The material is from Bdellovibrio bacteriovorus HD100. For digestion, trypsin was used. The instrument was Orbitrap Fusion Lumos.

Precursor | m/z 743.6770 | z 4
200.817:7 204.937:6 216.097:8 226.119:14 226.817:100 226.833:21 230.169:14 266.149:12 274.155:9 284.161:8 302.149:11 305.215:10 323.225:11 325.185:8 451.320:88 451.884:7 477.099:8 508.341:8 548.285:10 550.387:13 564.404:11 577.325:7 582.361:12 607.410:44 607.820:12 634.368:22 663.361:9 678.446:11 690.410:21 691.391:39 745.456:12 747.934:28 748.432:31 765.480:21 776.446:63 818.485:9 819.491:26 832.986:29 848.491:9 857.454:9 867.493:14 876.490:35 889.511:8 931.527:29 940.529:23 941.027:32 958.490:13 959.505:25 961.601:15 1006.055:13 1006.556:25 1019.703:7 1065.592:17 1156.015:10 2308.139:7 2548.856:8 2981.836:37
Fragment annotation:
451.320,y1 +K[TMTpro]
550.387,y2 +V
607.410,y3 +G
678.446,y4 +A
765.480,y5 +S
961.601,y7 +PV
663.361,b4
776.446,b5 +I
634.368,b10++
691.391,b11++ +N
747.934,b12++ +I
832.986,b14++ +GL
940.529,b16++ +SQ
1006.055,b17++ +M
867.493,b15-H2O++
931.527,b16-H2O++
216.097,int. SQ
266.149,int. PVS-H2O
284.161,int. PVS
305.215,tag ion
748.432,b12++ M+1
941.027,b16++ M+1
1006.556,b17++ M+1
Top hit: [TMTpro]-ESAAIAGLLHNIGLSQMPVSAGVK[TMTpro]
Confidence: almost certain, 99%
Competing matches: nothing close
Modified residues: a TMTpro tag on the N-terminus and a TMTpro tag on K24; Chemical formula: C119[13C]14H225N31[15N]4O38S; Theoretical neutral mass: 2970.6822 Da; Mass error: -1.1 ppm; Intensity explained: 53%; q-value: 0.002; Protein: HD-GYP domain-containing protein (Bd1822, Q6MM25); Protein positions: 317-340; Neutral mass: 2970.679 Da; Residues the ladder does not order: E1-A4, A6-H10, G13-L14, S15-Q16, P18-V19